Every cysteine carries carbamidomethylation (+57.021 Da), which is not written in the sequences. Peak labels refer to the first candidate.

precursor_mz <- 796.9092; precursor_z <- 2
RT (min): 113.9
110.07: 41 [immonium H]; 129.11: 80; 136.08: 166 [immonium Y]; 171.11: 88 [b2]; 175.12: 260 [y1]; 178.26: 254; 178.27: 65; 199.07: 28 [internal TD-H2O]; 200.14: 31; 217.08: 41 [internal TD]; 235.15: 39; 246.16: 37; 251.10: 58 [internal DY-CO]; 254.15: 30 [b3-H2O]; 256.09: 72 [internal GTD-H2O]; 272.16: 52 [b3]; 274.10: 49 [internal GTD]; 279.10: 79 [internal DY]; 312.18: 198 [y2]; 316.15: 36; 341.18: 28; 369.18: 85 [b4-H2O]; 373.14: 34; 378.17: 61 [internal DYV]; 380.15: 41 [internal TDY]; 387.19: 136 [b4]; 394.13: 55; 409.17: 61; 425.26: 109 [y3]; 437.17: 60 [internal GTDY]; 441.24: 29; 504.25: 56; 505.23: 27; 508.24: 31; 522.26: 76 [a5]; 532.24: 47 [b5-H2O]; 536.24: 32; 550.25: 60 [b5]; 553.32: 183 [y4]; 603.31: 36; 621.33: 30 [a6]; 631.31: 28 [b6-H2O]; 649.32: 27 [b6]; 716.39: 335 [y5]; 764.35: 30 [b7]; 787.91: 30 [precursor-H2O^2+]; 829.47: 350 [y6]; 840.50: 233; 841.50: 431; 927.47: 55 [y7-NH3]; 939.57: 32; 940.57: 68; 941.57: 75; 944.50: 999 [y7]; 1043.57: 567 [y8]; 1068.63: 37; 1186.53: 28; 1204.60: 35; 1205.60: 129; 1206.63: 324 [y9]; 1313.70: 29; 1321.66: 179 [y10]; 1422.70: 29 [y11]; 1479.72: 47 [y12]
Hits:
1. LGTDYVDLYQIHR (almost certain)
Modified residues: none; Calculated monoisotopic mass: 1591.7995 Da; Precursor mass error: +2.8 ppm; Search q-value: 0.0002; From protein: Probable oxidoreductase (Aldo/keto reductase) protein (RHE_CH03774, Q2K3R3); Location: 118-130; Neutral mass: 1591.804 Da; Residues whose order the peaks leave open: none

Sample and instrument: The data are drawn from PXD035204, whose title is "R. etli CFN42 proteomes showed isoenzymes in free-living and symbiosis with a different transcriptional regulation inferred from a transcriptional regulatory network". Taxonomy: Rhizobium etli CFN 42. Conditions of this sample: strain: CFN42; material: bacteroids from root nodules; setting: symbiosis with Phaseolus vulgaris; time: 18 days post-inoculation. The digesting enzyme was trypsin. Mass spectrometer LTQ, fragmentation HCD.